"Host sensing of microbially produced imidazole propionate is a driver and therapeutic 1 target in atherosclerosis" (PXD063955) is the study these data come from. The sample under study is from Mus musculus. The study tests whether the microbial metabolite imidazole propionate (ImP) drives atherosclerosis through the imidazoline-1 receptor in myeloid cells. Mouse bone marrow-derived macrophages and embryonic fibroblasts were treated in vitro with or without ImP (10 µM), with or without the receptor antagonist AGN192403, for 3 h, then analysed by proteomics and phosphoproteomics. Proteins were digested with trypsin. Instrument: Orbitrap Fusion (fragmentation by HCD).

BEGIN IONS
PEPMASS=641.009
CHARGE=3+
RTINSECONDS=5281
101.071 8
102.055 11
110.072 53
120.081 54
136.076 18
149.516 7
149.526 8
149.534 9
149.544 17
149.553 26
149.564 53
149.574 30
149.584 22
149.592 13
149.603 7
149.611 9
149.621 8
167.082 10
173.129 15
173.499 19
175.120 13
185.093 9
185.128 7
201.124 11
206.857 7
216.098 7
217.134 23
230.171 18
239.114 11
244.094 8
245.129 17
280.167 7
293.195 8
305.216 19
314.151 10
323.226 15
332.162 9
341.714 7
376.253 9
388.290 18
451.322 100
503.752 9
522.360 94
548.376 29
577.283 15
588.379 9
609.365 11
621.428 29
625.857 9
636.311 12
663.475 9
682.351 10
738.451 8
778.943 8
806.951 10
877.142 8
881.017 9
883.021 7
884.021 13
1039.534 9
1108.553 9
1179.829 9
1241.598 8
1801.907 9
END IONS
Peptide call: FPSLLTHNENM[Oxidation]VAK[TMTpro] (very strong, 99%)
Bonds covered: 8 of 13
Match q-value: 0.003
From protein: Large ribosomal subunit protein uL1 (Rpl10a, P53026)
Position in protein: 134-147
Measured neutral mass: 1920.005 Da
Fragment ions:
102.055: imm(E)
110.072: imm(H)
120.081: imm(F)
167.082: int PS-H2O
173.129: int SL-CO
185.093: int PS
201.124: int SL
216.098: int NE-CO
217.134: a2
239.114: int TH
244.094: int NE
245.129: b2
305.216: whole tag
314.151: b3-H2O
332.162: b3
451.322: y1
522.360: y2
577.283: b10++
621.428: y3
682.351: y9++
1039.534: b9